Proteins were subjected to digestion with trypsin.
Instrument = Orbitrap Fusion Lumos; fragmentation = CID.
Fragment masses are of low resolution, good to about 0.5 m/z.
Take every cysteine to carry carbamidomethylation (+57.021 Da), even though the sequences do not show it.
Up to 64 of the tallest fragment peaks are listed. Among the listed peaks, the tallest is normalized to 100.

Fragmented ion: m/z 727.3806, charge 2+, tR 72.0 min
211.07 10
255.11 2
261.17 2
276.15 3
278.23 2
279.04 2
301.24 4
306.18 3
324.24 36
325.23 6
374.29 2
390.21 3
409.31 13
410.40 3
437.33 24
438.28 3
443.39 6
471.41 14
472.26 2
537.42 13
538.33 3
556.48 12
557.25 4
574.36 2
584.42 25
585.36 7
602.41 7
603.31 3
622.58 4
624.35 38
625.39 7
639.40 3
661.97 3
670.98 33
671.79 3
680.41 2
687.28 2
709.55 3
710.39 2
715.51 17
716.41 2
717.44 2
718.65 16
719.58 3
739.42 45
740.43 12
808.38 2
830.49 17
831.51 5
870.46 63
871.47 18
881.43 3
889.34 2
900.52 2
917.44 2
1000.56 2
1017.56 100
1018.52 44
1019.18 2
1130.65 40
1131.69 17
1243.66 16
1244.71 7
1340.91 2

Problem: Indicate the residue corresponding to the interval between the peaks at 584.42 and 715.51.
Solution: The gap comes to 131.09. The residue that fits is methionine (M), residue mass 131.04.

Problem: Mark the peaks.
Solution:
mz,ion
276.15,y2 +TR
390.21,y3 +N
537.42,y4 +F
624.35,y5 +S
739.42,y6 +D
870.46,y7 +M
1017.56,y8 +F
1130.65,y9 +L
1243.66,y10 +L
622.58,y10++
670.98,y11++ +P
211.07,b2 +LP
324.24,b3 +L
437.33,b4 +L
584.42,b5 +F
715.51,b6 +M
830.49,b7 +D
917.44,b8 +S
1000.56,y8-NH3
661.97,y11-H2O++
306.18,b3-H2O
409.31,a4
556.48,a5
718.65,p-H2O++
438.28,b4 M+1
538.33,y4 M+1
585.36,b5 M+1
625.39,y5 M+1
716.41,b6 M+1
740.43,y6 M+1
831.51,b7 M+1
871.47,y7 M+1
1018.52,y8 M+1
1131.69,y9 M+1
1244.71,y10 M+1

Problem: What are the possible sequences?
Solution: LPLLFMDSFNTR 99%

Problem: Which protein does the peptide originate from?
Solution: UTP--glucose-1-phosphate uridylyltransferase (L860_08465, A0A9X5LTP4), residues 121 to 132 (not unique: other genes encoding it, 1).